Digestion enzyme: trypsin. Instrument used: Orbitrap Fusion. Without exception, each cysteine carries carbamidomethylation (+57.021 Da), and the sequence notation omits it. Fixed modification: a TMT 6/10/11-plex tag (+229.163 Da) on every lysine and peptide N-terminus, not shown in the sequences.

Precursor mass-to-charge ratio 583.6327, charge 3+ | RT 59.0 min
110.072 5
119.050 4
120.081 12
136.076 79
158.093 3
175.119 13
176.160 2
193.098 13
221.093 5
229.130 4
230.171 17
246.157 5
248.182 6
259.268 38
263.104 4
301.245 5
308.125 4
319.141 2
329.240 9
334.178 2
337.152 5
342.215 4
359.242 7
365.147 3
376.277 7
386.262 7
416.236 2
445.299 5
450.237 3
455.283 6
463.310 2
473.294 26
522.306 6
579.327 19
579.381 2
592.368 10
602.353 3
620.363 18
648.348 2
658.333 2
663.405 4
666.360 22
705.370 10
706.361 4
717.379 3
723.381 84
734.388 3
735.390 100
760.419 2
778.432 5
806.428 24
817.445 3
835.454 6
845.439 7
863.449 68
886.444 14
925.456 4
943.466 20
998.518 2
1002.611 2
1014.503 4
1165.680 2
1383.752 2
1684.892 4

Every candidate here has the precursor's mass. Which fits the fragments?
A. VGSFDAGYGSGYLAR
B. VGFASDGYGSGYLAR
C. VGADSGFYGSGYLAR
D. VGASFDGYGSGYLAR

It is A, VGSFDAGYGSGYLAR. A count of matched b and y ions gives 17 for A, 13 for B, 11 for C and 13 for D.

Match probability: 0.99
Explained peaks: y1 at 175.12 | y2 at 246.16 | y3 at 359.24 | y4 at 522.31 | y5 at 579.33 | y6 at 666.36 | y7 at 723.38 | y8 at 886.44 | y9 at 943.47 | y10 at 1014.50 | b1 at 329.24 | b2 at 386.26 | b3 at 473.29 | b4 at 620.36 | b5 at 735.39 | b6 at 806.43 | b7 at 863.45 | y1-NH3 at 158.09 | y2-NH3 at 229.13 | y3-NH3 at 342.22 | y6-H2O at 648.35 | y7-H2O at 705.37 | y7-NH3 at 706.36 | y9-H2O at 925.46 | b3-H2O at 455.28 | b4-H2O at 602.35 | b5-H2O at 717.38 | b7-H2O at 845.44 | a1 at 301.25 | a3 at 445.30 | a4 at 592.37 | a6 at 778.43 | a7 at 835.45 | int(GY-CO) at 193.10 | int(GY) at 221.09 | int(FD) at 263.10 | int(YGS) at 308.13 | int(GYL) at 334.18 | int(GYGS) at 365.15 | immonium F at 120.08 | immonium Y at 136.08 | tag ion at 230.17